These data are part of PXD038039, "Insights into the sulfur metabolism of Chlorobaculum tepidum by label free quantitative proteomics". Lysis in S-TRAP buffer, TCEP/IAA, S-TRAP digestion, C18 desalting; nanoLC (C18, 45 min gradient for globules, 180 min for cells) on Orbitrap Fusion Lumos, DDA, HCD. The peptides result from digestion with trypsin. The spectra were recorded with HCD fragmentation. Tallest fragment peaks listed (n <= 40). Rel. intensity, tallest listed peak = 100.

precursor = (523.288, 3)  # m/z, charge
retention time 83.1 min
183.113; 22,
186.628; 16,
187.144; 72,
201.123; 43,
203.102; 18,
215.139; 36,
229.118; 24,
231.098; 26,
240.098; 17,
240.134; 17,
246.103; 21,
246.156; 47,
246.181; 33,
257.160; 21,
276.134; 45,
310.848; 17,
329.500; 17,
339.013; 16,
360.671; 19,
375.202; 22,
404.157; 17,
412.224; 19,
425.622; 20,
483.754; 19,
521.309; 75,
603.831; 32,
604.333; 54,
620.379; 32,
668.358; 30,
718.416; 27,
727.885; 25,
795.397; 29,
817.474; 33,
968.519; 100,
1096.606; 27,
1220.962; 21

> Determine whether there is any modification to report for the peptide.
No modifications to list.

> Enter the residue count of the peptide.
It has 13 residues.

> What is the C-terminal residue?
The residue is lysine (K).

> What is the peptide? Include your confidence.
LTEQKGQYVFQVK, probability 99%

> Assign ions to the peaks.
246.181 = y2 +VK, 521.309 = y4 +FQ, 620.379 = y5 +V, 968.519 = y8 +GQY, 1096.606 = y9 +K, 727.885 = y12^2 +TEQ, 215.139 = b2 +LT, 604.333 = y10-NH3^2, 668.358 = y11-H2O^2, 187.144 = a2, 203.102 = int. TE-CO, 231.098 = int. TE, 257.160 = int. QK, 276.134 = int. FQ, 375.202 = int. VFQ